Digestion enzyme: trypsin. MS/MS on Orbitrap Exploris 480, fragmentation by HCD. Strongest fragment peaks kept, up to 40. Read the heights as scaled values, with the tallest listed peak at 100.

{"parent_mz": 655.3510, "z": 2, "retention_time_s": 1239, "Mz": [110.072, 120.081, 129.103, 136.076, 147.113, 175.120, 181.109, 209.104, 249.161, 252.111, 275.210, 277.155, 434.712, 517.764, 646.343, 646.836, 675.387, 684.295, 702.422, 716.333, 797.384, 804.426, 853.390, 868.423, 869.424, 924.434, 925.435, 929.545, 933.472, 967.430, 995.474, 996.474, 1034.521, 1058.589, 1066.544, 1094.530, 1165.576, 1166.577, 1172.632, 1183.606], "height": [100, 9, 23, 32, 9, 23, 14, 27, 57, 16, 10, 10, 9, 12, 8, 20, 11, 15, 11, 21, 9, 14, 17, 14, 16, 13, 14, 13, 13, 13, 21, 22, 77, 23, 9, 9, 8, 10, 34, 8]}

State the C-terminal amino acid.
Arginine, symbol R.

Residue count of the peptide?
It contains 11 residues.

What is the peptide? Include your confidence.
1) HNENIELLATR	0.99

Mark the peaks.
immonium H (110.072), b9 (1034.521), y10 (1172.632), y9 (1058.589), y1 (175.120), prec-NH3 2+ (646.836), b2 (252.111), y8 (929.545), b9 2+ (517.764), y6 (702.422), prec-H2O 2+ (646.343)